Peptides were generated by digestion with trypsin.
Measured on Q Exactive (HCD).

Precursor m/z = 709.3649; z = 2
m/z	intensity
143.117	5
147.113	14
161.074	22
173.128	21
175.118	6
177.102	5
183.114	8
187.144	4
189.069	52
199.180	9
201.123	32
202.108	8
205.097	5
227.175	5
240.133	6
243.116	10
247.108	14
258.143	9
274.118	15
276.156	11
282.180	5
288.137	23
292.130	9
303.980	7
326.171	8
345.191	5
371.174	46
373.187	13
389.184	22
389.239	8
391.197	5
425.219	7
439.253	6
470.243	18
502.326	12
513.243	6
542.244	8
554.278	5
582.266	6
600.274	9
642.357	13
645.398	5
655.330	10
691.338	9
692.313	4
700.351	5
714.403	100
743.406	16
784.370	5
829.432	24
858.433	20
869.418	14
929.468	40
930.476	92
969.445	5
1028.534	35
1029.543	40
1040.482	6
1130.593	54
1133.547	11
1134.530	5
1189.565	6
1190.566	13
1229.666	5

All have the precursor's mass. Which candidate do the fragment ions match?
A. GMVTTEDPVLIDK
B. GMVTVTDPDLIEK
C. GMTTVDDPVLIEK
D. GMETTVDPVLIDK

B
How many b and y ions match? 7 for A, 13 for B, 6 for C and 3 for D.

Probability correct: 0.99
Marked peaks: 147.11 is y1 +K | 276.16 is y2 +E | 389.24 is y3 +I | 502.33 is y4 +L | 714.40 is y6 +PD | 829.43 is y7 +D | 930.48 is y8 +T | 1029.54 is y9 +V | 1130.59 is y10 +T | 1229.67 is y11 +V | 189.07 is b2 +GM | 288.14 is b3 +V | 389.18 is b4 +T | 258.14 is y2-H2O | 371.17 is b4-H2O | 470.24 is b5-H2O | 161.07 is a2 | 700.35 is parent-H2O^2 | 173.13 is VT-CO internal | 183.11 is VT-H2O internal | 199.18 is LI-CO internal | 201.12 is VT internal | 227.18 is LI internal | 326.17 is PDL internal | 439.25 is PDLI internal